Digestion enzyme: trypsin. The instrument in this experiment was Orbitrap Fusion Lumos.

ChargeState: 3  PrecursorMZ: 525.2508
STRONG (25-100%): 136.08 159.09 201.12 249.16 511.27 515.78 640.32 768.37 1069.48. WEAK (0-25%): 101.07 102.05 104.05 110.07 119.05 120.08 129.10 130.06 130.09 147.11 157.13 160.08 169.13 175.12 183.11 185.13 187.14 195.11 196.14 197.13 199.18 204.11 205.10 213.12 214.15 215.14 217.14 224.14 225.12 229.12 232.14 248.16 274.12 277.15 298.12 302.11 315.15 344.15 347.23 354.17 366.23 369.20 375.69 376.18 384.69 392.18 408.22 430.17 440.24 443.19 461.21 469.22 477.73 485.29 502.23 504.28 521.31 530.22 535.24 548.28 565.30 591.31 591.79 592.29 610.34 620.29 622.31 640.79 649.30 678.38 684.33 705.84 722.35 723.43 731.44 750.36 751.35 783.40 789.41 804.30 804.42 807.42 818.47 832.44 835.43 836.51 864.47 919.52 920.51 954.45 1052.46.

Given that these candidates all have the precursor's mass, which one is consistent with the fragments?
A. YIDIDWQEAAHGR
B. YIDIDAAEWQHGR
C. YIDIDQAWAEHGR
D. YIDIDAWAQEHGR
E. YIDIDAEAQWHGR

The answer is A, YIDIDWQEAAHGR. Matching b and y ions: 18 for A, 13 for B, 13 for C, 13 for D and 13 for E.

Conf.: 0.99
Fragment annotation: 175.12 y(1) | 232.14 y(2) | 369.20 y(3) | 440.24 y(4) | 511.27 y(5) | 640.32 y(6) | 768.37 y(7) | 384.69 y(7)++ | 954.45 y(8) | 477.73 y(8)++ | 1069.48 y(9) | 535.24 y(9)++ | 591.79 y(10)++ | 649.30 y(11)++ | 705.84 y(12)++ | 277.15 b(2) | 392.18 b(3) | 620.29 b(5) | 622.31 y(6)-H2O | 750.36 y(7)-H2O | 751.35 y(7)-NH3 | 375.69 y(7)-H2O++ | 376.18 y(7)-NH3++ | 469.22 y(8)-NH3++ | 1052.46 y(9)-NH3 | 640.79 y(11)-NH3++ | 249.16 a(2) | 201.12 internal ID-CO | 229.12 internal ID | 274.12 internal DW-CO | 302.11 internal DW | 315.15 internal WQ | 344.15 internal DID | 430.17 internal DWQ | 530.22 internal DIDW | 101.07 immonium Q | 102.05 immonium E | 110.07 immonium H | 136.08 immonium Y | 159.09 immonium W | 592.29 y(10)++ 13C
Looks chimeric with: LTLMSESLR (2+, m/z 525.29): 215.14 b(2) | 504.28 y(4) | 591.31 y(5) | 722.35 y(6) | 835.43 y(7)